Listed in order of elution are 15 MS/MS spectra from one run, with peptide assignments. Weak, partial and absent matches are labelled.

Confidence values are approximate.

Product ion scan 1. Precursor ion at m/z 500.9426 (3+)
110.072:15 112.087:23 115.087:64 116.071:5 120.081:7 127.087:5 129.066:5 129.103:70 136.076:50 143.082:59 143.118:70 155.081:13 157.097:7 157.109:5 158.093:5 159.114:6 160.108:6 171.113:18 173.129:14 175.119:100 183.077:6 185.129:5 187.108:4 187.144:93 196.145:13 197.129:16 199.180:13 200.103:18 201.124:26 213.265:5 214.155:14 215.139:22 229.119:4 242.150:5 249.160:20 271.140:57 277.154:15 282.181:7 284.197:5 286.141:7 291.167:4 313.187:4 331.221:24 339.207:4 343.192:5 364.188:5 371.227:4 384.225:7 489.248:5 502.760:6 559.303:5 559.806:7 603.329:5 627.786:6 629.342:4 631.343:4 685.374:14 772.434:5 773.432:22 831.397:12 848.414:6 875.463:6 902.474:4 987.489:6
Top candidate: AAQLLGVSDDTVRR 0.99
Chemical formula: C62H109N21O22; Matched intensity: 37%; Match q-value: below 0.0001
Assignments: 112.087 imm(R-NH3) | 115.087 a2 | 143.082 b2 | 157.109 y1-H2O | 158.093 y1-NH3 | 175.119 y1 | 271.140 b3 | 284.197 int. LLG | 313.187 int. AQL | 331.221 y2 | 384.225 b4 | 502.760 y9²⁺ | 559.303 y10²⁺ | 559.806 y10²⁺+i | 629.342 y5-NH3 | 831.397 y7-NH3 | 987.489 y9-NH3

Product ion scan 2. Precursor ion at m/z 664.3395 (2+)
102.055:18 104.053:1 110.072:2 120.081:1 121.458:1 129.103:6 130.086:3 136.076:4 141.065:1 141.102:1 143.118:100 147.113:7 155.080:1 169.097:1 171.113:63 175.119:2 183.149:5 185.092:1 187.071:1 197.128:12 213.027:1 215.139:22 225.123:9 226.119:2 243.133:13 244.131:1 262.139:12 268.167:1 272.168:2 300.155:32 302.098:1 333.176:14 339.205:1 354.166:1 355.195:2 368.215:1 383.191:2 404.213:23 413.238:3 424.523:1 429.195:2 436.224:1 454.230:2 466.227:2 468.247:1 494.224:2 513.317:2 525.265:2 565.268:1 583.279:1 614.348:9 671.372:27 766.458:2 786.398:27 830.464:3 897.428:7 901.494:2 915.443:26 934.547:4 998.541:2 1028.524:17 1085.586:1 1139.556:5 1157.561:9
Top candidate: GIELEDGPIAADK 0.99
Chemical formula: C57H94N14O22; Matched intensity: 87%; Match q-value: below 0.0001
Assignments: 102.055 imm(E) | 129.103 y1-H2O | 130.086 y1-NH3 | 143.118 a2 | 147.113 y1 | 155.080 int. GP | 171.113 b2 | 187.071 int. AD | 215.139 int. IE-CO | 225.123 int. IE-H2O | 243.133 int. IE | 244.131 y2-H2O | 262.139 y2 | 268.167 int. GPI | 300.155 b3 | 302.098 int. EDG | 333.176 y3 | 383.191 int. DGPI | 404.213 y4 | 413.238 b4 | 468.247 int. PIAAD | 614.348 y6 | 671.372 y7 | 786.398 y8 | 897.428 y9-H2O | 915.443 y9 | 1028.524 y10 | 1139.556 y11-H2O | 1157.561 y11

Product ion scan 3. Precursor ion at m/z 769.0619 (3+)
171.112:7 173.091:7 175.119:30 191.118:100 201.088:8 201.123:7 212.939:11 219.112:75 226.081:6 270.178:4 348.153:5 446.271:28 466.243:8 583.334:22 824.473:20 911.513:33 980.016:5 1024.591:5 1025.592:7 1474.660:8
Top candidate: FAENGTVYRNELSGALHGLTR 0.90
Chemical formula: C100H157N31O32; Matched intensity: 89%; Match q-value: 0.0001
Assignments: 171.112 int. GL | 173.091 int. AE-CO | 175.119 y1 | 191.118 a2 | 201.088 int. AE | 201.123 int. TV | 219.112 b2 | 348.153 b3 | 446.271 y4 | 583.334 y5 | 824.473 y8 | 911.513 y9 | 1024.591 y10 | 1025.592 y10+i

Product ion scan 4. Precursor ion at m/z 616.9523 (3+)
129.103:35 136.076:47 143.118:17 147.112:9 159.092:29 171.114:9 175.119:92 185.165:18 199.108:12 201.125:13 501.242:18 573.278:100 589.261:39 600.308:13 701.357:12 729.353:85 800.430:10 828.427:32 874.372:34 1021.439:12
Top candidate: RTGGEVEVFGEDPWDR 0.90
Chemical formula: C80H117N23O28; Matched intensity: 69%; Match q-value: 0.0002
Assignments: 159.092 imm(W) | 175.119 y1 | 501.242 b5 | 573.278 y4 | 600.308 b6 | 701.357 a7 | 729.353 b7 | 800.430 a8 | 828.427 b8 | 874.372 y7 | 1021.439 y8

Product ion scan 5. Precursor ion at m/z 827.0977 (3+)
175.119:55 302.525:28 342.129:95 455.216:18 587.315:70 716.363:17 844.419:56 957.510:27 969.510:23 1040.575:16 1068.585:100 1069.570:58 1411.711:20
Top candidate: IANAADRGTVVPEDLLQEPSIDR 0.90
Chemical formula: C105H175N31O38; Matched intensity: 83%; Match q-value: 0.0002
Assignments: 175.119 y1 | 342.129 int. PED | 455.216 int. PEDL | 587.315 y5 | 716.363 y6 | 844.419 y7 | 957.510 y8 | 969.510 b10 | 1068.585 b11 | 1411.711 y12

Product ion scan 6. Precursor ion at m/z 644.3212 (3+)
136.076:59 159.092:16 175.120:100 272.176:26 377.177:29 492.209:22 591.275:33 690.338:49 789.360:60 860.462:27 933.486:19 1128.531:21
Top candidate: RFSPEDGPIEIVVDSDR 0.90
Chemical formula: C83H131N23O30; Matched intensity: 68%; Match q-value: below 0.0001
Assignments: 175.120 y1 | 377.177 y3 | 492.209 y4 | 591.275 y5 | 690.338 y6 | 789.360 b7 | 1128.531 b10

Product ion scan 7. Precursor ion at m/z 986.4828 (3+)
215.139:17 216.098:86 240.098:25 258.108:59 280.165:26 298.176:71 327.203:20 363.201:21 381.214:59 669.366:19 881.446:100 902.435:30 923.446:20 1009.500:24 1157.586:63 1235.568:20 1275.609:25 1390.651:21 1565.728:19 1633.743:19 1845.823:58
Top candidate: EQPVTTIELTPDSGVDEHQPDYAFIR 0.90
Chemical formula: C130H197N33O46; Matched intensity: 58%; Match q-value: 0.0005
Assignments: 215.139 int. TI | 240.098 b2-H2O | 258.108 b2 | 280.165 int. PVT-H2O | 298.176 int. PVT | 669.366 y5 | 881.446 y7 | 1009.500 y8 | 1275.609 y10 | 1390.651 y11 | 1633.743 y14 | 1845.823 y16

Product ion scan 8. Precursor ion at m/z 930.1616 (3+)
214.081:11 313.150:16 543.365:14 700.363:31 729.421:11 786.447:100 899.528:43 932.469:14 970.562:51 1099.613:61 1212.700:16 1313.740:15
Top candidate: GSSVSKGESLKDTAQTLEAIGADAVVVR 0.90
Chemical formula: C117H202N34O44; Matched intensity: 92%; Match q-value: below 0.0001
Assignments: 214.081 b3-H2O | 313.150 b4-H2O | 543.365 y5 | 729.421 y7 | 786.447 y8 | 899.528 y9 | 932.469 b10 | 970.562 y10 | 1099.613 y11 | 1212.700 y12 | 1313.740 y13

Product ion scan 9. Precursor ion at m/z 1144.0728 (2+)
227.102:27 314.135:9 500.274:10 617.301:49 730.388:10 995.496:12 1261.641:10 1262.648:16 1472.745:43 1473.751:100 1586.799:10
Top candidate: WTPESTLPNPAVYTLPGSSNR 0.60 / none of these 0.40
Assignments: 314.135 int. PES | 617.301 y6 | 730.388 y7 | 1261.641 y12 | 1472.745 y14

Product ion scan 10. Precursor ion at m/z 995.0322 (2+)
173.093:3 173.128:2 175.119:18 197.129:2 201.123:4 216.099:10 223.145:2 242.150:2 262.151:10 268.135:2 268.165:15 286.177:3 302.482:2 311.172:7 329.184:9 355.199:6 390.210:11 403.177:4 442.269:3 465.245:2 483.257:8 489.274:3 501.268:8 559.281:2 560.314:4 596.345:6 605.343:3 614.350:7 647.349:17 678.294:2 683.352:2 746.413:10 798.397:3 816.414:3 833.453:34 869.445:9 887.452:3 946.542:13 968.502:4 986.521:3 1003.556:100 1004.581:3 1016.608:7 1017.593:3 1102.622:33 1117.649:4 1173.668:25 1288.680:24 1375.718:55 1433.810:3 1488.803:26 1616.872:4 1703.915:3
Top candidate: ATLSQLSDAVGLSVSAVQSR 0.99
Chemical formula: C83H145N25O31; Matched intensity: 92%; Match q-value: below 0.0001
Assignments: 173.093 b2 | 173.128 int. LS-CO | 175.119 y1 | 201.123 int. LS | 216.099 int. SQ | 242.150 int. QL | 262.151 y2 | 268.165 b3-H2O | 286.177 b3 | 311.172 int. LSQ-H2O | 329.184 int. LSQ | 355.199 b4-H2O | 390.210 y3 | 442.269 int. LSQL | 483.257 b5-H2O | 489.274 y4 | 501.268 b5 | 560.314 y5 | 596.345 b6-H2O | 614.350 b6 | 647.349 y6 | 746.413 y7 | 798.397 b8-H2O | 816.414 b8 | 833.453 y8 | 869.445 b9-H2O | 887.452 b9 | 946.542 y9 | 968.502 b10-H2O | 986.521 b10 | 1003.556 y10 | 1102.622 y11 | 1173.668 y12 | 1288.680 y13 | 1375.718 y14 | 1488.803 y15 | 1616.872 y16 | 1703.915 y17

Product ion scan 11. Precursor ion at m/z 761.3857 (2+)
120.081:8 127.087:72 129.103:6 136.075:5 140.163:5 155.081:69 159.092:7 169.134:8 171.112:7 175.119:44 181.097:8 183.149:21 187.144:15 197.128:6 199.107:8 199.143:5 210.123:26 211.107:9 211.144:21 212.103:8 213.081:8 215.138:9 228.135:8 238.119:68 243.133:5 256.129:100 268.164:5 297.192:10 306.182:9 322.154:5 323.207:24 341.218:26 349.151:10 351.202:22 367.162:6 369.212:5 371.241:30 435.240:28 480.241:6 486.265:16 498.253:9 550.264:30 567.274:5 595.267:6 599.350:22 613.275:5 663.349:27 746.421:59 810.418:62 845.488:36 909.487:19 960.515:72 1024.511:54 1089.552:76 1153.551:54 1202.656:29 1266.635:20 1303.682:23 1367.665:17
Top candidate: GPTLEDVFIDLM(ox)R 0.99
Chemical formula: C67H108N16O22S; Matched intensity: 82%; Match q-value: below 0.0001
Assignments: 120.081 imm(F) | 127.087 a2 | 155.081 b2 | 171.112 int. PT-CO | 175.119 y1 | 181.097 int. PT-H2O | 187.144 int. TL-CO | 197.128 int. TL-H2O | 199.107 int. PT | 215.138 int. TL | 228.135 a3 | 238.119 b3-H2O | 243.133 int. LE | 256.129 b3 | 322.154 y2 | 341.218 a4 | 351.202 b4-H2O | 369.212 b4 | 371.241 y3-CH4SO | 435.240 y3 | 480.241 b5-H2O | 486.265 y4-CH4SO | 498.253 b5 | 550.264 y4 | 595.267 b6-H2O | 599.350 y5-CH4SO | 613.275 b6 | 663.349 y5 | 746.421 y6-CH4SO | 810.418 y6 | 845.488 y7-CH4SO | 909.487 y7 | 960.515 y8-CH4SO | 1024.511 y8 | 1089.552 y9-CH4SO | 1153.551 y9 | 1266.635 y10 | 1303.682 y11-CH4SO

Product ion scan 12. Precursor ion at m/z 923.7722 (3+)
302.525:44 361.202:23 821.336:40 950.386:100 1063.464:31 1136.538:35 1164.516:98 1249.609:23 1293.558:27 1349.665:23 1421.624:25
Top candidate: EDDARHEIVAIVQETIESDEEWR 0.90
Chemical formula: C117H181N33O45; Matched intensity: 86%; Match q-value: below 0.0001
Assignments: 361.202 y2 | 821.336 y6 | 950.386 y7 | 1063.464 y8 | 1136.538 b10 | 1164.516 y9 | 1249.609 b11 | 1293.558 y10 | 1421.624 y11

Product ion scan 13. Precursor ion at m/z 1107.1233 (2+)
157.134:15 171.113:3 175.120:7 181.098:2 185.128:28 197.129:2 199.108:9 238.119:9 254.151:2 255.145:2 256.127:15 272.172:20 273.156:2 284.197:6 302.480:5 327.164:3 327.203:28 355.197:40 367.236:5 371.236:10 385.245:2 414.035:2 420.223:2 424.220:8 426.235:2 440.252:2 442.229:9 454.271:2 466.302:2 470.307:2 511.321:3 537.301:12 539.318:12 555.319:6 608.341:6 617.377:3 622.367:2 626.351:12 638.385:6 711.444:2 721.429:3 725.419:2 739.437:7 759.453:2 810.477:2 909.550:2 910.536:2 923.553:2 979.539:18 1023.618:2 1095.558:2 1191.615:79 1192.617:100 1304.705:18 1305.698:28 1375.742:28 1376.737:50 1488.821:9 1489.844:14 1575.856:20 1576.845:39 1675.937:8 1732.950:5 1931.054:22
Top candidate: ALVPTGVSIALPDGYAAFVVPR 0.95
Chemical formula: C104H165N25O28; Matched intensity: 64%; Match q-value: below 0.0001
Assignments: 157.134 a2 | 175.120 y1 | 185.128 b2 | 238.119 int. PTG-H2O | 255.145 y2-NH3 | 256.127 int. PTG | 272.172 y2 | 284.197 b3 | 355.197 int. VPTG | 371.236 y3 | 385.245 int. SIAL | 442.229 int. PTGVS | 470.307 y4 | 511.321 a6 | 539.318 b6 | 617.377 y5 | 638.385 b7 | 725.419 b8 | 759.453 y7 | 909.550 b10 | 979.539 y9 | 1191.615 y11 | 1192.617 y11+i | 1304.705 y12 | 1305.698 y12+i | 1375.742 y13 | 1488.821 y14 | 1575.856 y15

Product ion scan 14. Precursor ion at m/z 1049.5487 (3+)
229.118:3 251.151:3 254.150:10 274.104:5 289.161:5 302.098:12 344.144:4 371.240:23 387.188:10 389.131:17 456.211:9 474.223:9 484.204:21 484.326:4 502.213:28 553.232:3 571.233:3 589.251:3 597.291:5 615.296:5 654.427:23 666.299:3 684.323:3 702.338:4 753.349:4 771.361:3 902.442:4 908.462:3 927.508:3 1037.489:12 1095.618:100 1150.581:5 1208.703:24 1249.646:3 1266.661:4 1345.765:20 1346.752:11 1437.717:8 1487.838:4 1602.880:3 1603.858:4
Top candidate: ISADDLSTVLEATEVDAAHLPATGDAVIPVR 0.90
Chemical formula: C136H224N36O49; Matched intensity: 81%; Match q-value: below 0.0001
Assignments: 229.118 int. DL | 251.151 int. HL | 254.150 b3-H2O | 274.104 int. SAD | 302.098 int. ADD | 344.144 int. DDL | 371.240 y3 | 387.188 b4 | 389.131 int. SADD | 474.223 a5 | 484.204 b5-H2O | 484.326 y4 | 502.213 b5 | 597.291 b6-H2O | 615.296 b6 | 654.427 y6 | 684.323 b7-H2O | 702.338 b7 | 902.442 b9 | 927.508 y9 | 1095.618 y11 | 1208.703 y12 | 1266.661 y25²⁺ | 1345.765 y13 | 1487.838 y15 | 1602.880 y16

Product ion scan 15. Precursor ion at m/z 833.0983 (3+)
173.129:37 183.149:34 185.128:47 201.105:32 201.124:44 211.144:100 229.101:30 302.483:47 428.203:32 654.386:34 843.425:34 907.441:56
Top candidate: LALADGIPLIPMAQWGTQEIM(ox)GR 0.60 / none of these 0.40
Assignments: 185.128 b2 | 654.386 b7 | 907.441 y8

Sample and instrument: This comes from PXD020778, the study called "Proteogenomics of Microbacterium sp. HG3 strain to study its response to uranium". The sample was obtained from Microbacterium sp. The sample: strain: HG3. Digest: trypsin. MS used: Q Exactive HF.